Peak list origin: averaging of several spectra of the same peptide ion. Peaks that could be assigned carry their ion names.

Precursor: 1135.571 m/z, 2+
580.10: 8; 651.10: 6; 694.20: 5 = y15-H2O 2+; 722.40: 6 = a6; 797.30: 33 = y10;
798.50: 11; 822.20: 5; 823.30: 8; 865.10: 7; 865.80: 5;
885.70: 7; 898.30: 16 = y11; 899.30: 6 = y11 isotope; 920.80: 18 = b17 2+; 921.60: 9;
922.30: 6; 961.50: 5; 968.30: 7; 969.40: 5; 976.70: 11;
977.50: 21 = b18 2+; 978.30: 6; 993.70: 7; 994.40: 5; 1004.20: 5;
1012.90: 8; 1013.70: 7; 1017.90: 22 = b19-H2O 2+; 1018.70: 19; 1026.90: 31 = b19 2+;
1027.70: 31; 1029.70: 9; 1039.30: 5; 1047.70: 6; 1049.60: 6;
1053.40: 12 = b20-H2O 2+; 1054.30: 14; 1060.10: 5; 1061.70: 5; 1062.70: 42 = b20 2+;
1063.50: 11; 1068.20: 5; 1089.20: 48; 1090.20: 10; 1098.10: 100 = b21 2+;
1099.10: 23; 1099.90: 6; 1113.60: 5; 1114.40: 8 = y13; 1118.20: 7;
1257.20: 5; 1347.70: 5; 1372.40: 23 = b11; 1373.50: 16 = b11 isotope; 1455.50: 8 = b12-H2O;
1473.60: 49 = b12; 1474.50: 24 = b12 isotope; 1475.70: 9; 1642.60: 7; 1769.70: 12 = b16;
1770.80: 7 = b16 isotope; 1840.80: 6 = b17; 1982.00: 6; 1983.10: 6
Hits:
- LFIDNFDKYTDTPAGAALVAAG [secure, 99%]
Formula: C104H156N24O33 | Calculated mass: 2269.1267 Da | Explained intensity: 54% | Species: Escherichia coli

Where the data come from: organism=Escherichia coli. Fragmentation mode: CID. Fragment masses are of low resolution, good to about 0.5 m/z.